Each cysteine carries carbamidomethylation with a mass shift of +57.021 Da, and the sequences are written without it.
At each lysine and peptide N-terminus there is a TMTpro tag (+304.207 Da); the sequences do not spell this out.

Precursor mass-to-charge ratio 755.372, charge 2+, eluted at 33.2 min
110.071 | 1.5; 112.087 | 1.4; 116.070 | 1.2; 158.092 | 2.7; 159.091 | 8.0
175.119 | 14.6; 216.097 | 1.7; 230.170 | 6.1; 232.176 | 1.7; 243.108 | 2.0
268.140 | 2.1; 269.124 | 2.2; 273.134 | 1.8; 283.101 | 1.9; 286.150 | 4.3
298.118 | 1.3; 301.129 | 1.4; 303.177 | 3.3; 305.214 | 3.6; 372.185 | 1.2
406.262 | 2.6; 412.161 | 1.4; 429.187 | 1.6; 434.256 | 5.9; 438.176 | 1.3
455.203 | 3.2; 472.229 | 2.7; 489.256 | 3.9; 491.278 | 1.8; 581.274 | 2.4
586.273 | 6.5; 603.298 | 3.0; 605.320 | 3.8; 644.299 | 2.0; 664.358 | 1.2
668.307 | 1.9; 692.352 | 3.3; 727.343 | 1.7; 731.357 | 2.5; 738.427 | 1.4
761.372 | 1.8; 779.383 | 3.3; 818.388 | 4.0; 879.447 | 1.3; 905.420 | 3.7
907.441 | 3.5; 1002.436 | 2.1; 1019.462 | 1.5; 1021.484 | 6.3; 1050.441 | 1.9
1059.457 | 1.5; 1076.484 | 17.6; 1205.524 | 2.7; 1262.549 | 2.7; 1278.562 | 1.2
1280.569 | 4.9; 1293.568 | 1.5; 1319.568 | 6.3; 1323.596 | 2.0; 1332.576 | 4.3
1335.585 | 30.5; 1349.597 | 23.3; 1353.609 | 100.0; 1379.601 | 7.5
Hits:
#1 EGNSSQNWQR	99%
Chemical formula: C56[13C]7H97N19[15N]2O22
Monoisotopic mass: 1508.7293 Da
Matched intensity: 35%
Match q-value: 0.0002
Source protein: Glucocorticoid receptor (Nr3c1, P06537)
Position in protein: 720-729
Order not fixed by the main ion series: none
Matched peaks: imm. R-NH3 = 112.09, y1-NH3 = 158.09, imm. W = 159.09, y1 = 175.12, y2-NH3 = 286.15, y2 = 303.18, cleaved tag = 305.21, a1 = 406.26, QNW internal = 429.19, b1 = 434.26, y3-NH3 = 472.23, y3 = 489.26, b2 = 491.28, y4-NH3 = 586.27, y4 = 603.30, b3 = 605.32, a4 = 664.36, b4 = 692.35, y5 = 731.36, b5-H2O = 761.37, b5 = 779.38, y6 = 818.39, a6 = 879.45, y7 = 905.42, b6 = 907.44, y8-NH3 = 1002.44, y8 = 1019.46, b7 = 1021.48, y9-NH3 = 1059.46, y9 = 1076.48

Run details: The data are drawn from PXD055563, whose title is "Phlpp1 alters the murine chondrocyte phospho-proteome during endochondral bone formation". Source species: Mus musculus. The study asks whether the phosphatases Phlpp1 and Phlpp2 regulate endochondral ossification and how their loss changes chondrocyte signaling. Chondrocytes from wild type, Phlpp1-/-, Phlpp2-/- and Phlpp1/2 double knockout mice were profiled by TMTpro-multiplexed total and phospho-proteomics, alongside transcriptomics. Recorded for this sample: material: chondrocytes; extract: total protein (unenriched); fraction: 02. Digestion: trypsin. The mass spectrometer used for acquisition was Orbitrap Fusion Lumos.